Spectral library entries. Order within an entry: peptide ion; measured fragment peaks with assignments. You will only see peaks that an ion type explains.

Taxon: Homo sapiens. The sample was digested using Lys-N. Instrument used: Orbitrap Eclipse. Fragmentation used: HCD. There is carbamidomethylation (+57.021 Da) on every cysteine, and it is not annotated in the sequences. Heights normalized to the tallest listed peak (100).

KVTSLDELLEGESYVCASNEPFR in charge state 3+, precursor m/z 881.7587
[120.0802,16] F immonium
[136.0755,49] Y immonium
[419.2372,29] y3
[662.3348,19] y5
[749.3568,45] y6
[773.3994,17] b7
[820.3962,30] y7
[886.4868,27] b8
[980.4346,100] y8
[999.5682,27] b9
[1079.4829,51] y9
[1128.6115,24] b10
[1242.5665,16] y10
Conf.: very strong, 99%